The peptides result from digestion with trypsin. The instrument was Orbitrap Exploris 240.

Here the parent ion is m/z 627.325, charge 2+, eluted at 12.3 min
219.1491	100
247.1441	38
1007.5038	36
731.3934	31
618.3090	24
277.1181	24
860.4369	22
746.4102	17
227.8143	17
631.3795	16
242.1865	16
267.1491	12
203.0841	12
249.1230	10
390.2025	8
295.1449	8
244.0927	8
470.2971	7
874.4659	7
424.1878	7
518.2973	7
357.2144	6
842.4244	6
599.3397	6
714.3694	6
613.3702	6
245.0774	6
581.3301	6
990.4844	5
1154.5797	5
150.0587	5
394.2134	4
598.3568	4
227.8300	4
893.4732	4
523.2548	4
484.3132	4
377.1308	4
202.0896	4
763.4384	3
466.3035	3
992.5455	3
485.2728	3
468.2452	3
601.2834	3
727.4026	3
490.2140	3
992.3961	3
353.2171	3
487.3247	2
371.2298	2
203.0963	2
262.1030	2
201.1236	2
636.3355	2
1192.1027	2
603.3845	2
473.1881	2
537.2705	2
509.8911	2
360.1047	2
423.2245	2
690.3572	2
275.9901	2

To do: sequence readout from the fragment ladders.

A precursor at m/z 627.325 with charge 2+ means a neutral mass of 1252.635 Da.

y ladder, read from the C-terminal end, beginning with water plus a proton (19.018):
y2 262.1030: +243.0852 = a gap that fits D + Q, or E + N, or G + W (order open)
y3 377.1308: +115.0278 = D
y4 490.2140: +113.0832 = L/I
y5 618.3090: +128.0950 = K
y6 731.3934: +113.0844 = L/I
y7 860.4369: +129.0435 = E
y8 1007.5038: +147.0669 = F
y9 1154.5797: +147.0759 = F
Intact peptide (MH+) less the final y ion: 99.06 = V

Stepping through the b ions from the N-terminus, beginning from a proton (1.007):
b2 247.1441: +246.1368 = a gap that fits F + V (order open)
b3 394.2134: +147.0693 = F
b4 523.2548: +129.0414 = E
b5 636.3355: +113.0807 = L/I
b? 992.5455: +356.2100 = a gap (residues unknown)
What remains between the final b ion and the whole peptide (MH+, less water)? 243.09 = a gap that fits D + Q, or E + N, or G + W (order open)

That gives VFFELKLD{243.0852}; these steps do not settle the rest. Each L may be isoleucine.

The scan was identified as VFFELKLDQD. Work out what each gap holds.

243.0852: QD, 243.086 by calculation
Calculated mass 1252.634 Da; observed 1252.635 Da.

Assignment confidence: 99%
What each peak is: 262.1030 [y2+] | 377.1308 [y3+] | 490.2140 [y4+] | 618.3090 [y5+] | 731.3934 [y6+] | 860.4369 [y7+] | 1007.5038 [y8+] | 1154.5797 [y9+] | 247.1441 [b2+] | 394.2134 [b3+] | 523.2548 [b4+] | 636.3355 [b5+] | 992.5455 [b8+] | 244.0927 [y2-H2O+] | 245.0774 [y2-NH3+] | 360.1047 [y3-NH3+] | 473.1881 [y4-NH3+] | 601.2834 [y5-NH3+] | 714.3694 [y6-NH3+] | 842.4244 [y7-H2O+] | 990.4844 [y8-NH3+] | 219.1491 [a2+] | 242.1865 [internal-LK] | 249.1230 [internal-FE-CO] | 267.1491 [internal-FF-CO] | 277.1181 [internal-FE] | 295.1449 [internal-FF] | 353.2171 [internal-ELK-H2O] | 357.2144 [internal-KLD] | 371.2298 [internal-ELK] | 390.2025 [internal-FEL] | 424.1878 [internal-FFE] | 470.2971 [internal-LKLD] | 484.3132 [internal-ELKL] | 485.2728 [internal-KLDQ] | 518.2973 [internal-FELK] | 537.2705 [internal-FFEL]